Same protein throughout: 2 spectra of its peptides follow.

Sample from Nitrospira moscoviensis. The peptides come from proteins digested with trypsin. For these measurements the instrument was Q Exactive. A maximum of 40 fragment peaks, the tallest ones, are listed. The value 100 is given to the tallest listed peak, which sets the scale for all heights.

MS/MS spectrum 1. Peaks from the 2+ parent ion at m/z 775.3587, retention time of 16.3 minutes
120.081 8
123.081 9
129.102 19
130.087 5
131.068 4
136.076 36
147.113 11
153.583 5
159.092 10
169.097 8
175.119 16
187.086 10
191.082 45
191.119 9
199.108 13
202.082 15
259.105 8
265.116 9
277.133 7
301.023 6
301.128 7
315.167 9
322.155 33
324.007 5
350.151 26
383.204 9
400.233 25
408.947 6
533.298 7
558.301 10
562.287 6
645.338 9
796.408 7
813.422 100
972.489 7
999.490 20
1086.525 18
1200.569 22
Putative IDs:
#1 YWNSGEPASGTPAGR, confident
Identified fragments:
120.081 8 unassigned
123.081 9 unassigned
129.102 19 unassigned
130.087 5 unassigned
131.068 4 unassigned
136.076 36 immonium Y
147.113 11 unassigned
153.583 5 unassigned
159.092 10 immonium W
169.097 8 internal-PA
175.119 16 y1
187.086 10 unassigned
191.082 45 unassigned
191.119 9 unassigned
199.108 13 internal-TP
202.082 15 internal-NS
259.105 8 internal-NSG
265.116 9 unassigned
277.133 7 unassigned
301.023 6 unassigned
301.128 7 unassigned
315.167 9 unassigned
322.155 33 a2
324.007 5 unassigned
350.151 26 b2
383.204 9 y4-NH3
400.233 25 y4
408.947 6 unassigned
533.298 7 unassigned
558.301 10 y6
562.287 6 unassigned
645.338 9 y7
796.408 7 y9-NH3
813.422 100 y9
972.489 7 unassigned
999.490 20 y11
1086.525 18 y12
1200.569 22 y13

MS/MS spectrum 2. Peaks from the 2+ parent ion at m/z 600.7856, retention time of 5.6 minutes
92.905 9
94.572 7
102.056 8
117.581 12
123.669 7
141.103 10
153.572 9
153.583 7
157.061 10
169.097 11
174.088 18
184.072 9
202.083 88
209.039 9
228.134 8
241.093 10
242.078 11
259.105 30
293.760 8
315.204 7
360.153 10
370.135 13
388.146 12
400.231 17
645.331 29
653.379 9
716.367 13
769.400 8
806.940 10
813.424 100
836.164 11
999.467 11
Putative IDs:
#1 NSGEPASGTPAGR, confident
Identified fragments:
92.905 9 unassigned
94.572 7 unassigned
102.056 8 immonium E
117.581 12 unassigned
123.669 7 unassigned
141.103 10 internal-PA-CO
153.572 9 unassigned
153.583 7 unassigned
157.061 10 unassigned
169.097 11 internal-PA
174.088 18 a2
184.072 9 b2-H2O
202.083 88 b2
209.039 9 unassigned
228.134 8 unassigned
241.093 10 b3-H2O
242.078 11 b3-NH3
259.105 30 b3
293.760 8 unassigned
315.204 7 unassigned
360.153 10 a4
370.135 13 b4-H2O
388.146 12 b4
400.231 17 y4
645.331 29 y7
653.379 9 unassigned
716.367 13 y8
769.400 8 unassigned
806.940 10 unassigned
813.424 100 y9
836.164 11 unassigned
999.467 11 unassigned

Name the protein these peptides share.
Uncharacterized protein (NITMOv2_4476, A0A0K2GIT2).

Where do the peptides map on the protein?
YWNSGEPASGTPAGR (75-89), NSGEPASGTPAGR (77-89).

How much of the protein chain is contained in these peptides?
15 out of 169 residues (9%).